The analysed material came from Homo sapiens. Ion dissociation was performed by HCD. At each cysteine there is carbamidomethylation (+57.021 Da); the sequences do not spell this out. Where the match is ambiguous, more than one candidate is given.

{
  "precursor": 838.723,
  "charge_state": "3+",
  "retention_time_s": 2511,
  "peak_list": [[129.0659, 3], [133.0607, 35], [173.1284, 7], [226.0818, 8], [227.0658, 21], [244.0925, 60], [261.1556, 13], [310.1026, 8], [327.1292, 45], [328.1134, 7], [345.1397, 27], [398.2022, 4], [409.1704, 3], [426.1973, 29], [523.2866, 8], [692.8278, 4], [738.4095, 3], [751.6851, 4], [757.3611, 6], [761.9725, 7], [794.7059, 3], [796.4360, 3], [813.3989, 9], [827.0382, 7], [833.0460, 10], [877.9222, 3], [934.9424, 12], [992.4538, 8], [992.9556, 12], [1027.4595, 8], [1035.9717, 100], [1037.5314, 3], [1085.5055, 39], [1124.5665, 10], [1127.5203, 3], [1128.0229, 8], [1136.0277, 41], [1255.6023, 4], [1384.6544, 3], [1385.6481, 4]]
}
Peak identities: y2 at 261.1556, y4 at 523.2866, y6 at 738.4095, y9 at 1037.5314, y10 at 1124.5665, y11 at 1255.6023, y12 at 1384.6544, y12++ at 692.8278, y14++ at 813.3989, y15++ at 877.9222, y16++ at 934.9424, y17++ at 992.4538, y18++ at 1035.9717, y19++ at 1085.5055, y20++ at 1136.0277, b2 at 244.0925, b3 at 345.1397, y18-NH3++ at 1027.4595, b2-H2O at 226.0818, b2-NH3 at 227.0658, b3-H2O at 327.1292, b3-NH3 at 328.1134, b4-H2O at 426.1973, precursor-NH3+++ at 833.0460, y17++ isotope at 992.9556, y12 isotope at 1385.6481
Plausible peptides:
* DQTVSDNELQEMSNQGSKYVNK (almost certain)
Modifications: none | Formula: C102H164N30O42S | Calculated mass: 2513.1340 Da | Share of listed intensity explained: 83% | Backbone bonds with an ion: 14 of 21 | Protein match: Clusterin (CLU, P10909) | Protein positions: 23-44 | Species: Homo sapiens | Precursor neutral mass: 2513.147 Da | Order not shown by the fragments: D1-Q2, L9-Q10, N14-G16, S17-K18, Y19-V20, N21-K22